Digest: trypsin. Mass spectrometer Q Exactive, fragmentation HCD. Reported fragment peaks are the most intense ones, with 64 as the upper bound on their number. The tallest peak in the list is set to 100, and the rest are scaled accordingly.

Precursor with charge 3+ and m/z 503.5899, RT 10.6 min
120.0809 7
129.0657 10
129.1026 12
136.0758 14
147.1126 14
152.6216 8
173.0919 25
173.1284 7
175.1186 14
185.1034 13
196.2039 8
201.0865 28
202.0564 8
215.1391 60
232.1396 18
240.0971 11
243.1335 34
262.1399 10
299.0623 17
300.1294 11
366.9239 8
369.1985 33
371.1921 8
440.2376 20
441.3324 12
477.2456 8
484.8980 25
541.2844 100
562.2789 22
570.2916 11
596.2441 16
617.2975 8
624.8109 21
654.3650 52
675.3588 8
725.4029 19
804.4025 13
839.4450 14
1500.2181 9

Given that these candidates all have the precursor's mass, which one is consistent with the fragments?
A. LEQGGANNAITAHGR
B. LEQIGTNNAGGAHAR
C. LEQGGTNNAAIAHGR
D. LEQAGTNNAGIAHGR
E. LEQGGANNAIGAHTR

Option A.

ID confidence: very strong, 99%
Fragment assignments: y1 at 175.1186, y2 at 232.1396, y3 at 369.1985, y3++ at 185.1034, y4 at 440.2376, y5 at 541.2844, y6 at 654.3650, y7 at 725.4029, y8 at 839.4450, y9++ at 477.2456, b2 at 243.1335, b3 at 371.1921, y5-H2O++ at 262.1399, y13-H2O++ at 624.8109, a2 at 215.1391, int(GA) at 129.0657, int(TA) at 173.0919, int(ANN) at 300.1294